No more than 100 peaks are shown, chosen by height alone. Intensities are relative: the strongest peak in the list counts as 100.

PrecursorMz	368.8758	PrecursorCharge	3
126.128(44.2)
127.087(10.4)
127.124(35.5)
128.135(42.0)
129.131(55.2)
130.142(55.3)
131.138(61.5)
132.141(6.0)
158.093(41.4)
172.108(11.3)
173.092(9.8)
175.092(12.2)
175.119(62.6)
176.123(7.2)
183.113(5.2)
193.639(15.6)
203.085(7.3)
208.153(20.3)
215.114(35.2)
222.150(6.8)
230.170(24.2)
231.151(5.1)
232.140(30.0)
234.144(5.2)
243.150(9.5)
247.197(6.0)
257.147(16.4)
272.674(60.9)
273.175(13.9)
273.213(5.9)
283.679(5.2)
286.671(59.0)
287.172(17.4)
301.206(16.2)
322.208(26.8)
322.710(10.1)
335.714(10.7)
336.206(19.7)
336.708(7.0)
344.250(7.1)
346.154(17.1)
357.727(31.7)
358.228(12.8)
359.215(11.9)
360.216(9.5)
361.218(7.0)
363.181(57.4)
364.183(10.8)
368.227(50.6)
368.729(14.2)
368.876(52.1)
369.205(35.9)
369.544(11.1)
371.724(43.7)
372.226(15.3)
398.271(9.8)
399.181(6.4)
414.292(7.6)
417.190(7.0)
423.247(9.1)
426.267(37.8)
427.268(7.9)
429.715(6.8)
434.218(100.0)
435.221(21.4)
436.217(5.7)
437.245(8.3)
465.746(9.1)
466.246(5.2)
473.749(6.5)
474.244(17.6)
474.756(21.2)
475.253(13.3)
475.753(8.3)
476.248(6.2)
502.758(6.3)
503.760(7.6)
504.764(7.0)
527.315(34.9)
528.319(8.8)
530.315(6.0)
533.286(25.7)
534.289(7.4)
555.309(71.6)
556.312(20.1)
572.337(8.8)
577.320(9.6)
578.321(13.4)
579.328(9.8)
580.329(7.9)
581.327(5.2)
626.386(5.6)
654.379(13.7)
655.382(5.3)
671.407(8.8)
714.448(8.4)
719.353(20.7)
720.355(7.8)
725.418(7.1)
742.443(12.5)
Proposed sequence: [+229.1629]-RGEVAMGR
Confidence in the match: 99%
Other contenders: none close
PTMs: a TMT 6/10/11-plex tag on the N-terminus
Mass error: -1.5 ppm
Intensity explained: 64%
Backbone bonds with an ion: 7 of 7
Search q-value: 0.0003
Observed mass: 1103.606 Da
Matched peaks: y1 +R 175.119 | y2 +G 232.140 | y3 +M 363.181 | y4 +A 434.218 | y5 +V 533.286 | y7 +GE 719.353 | b1^2+ +[+229.1629]-R 193.639 | b2^2+ +G 222.150 | b3 +E 572.337 | b3^2+ 286.671 | b4 +V 671.407 | b4^2+ 336.206 | b5 +A 742.443 | b5^2+ 371.724 | b6^2+ +M 437.245 | y1-NH3 158.093 | y2-NH3 215.114 | y3-NH3 346.154 | y4-NH3 417.190 | b2-NH3 426.267 | b3-NH3 555.309 | b4-NH3 654.379 | b5-NH3 725.418 | a5 714.448 | p^3+ 368.876 | internal AM-CO 175.092 | internal AM 203.085 | intact tag 230.170 | reporter ion 126.128 | reporter ion 127.124 | reporter ion 128.135 | reporter ion 129.131 | reporter ion 130.142 | reporter ion 131.138 | reporter ion 13C 132.141 | y1 13C 176.123 | b3^2+ 13C 287.172 | b4^2+ 13C 336.708 | y3 13C 364.183 | b5^2+ 13C 372.226 | b2-NH3 13C 427.268 | y4 13C 435.221 | y5 13C 534.289 | b3-NH3 13C 556.312 | b4-NH3 13C 655.382 | y7 13C 720.355

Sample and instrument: Biological source: Arabidopsis thaliana. The sample: material: seedling. Proteins were cut into peptides with trypsin. The fragmentation method was HCD, and the measurements were made on Q Exactive.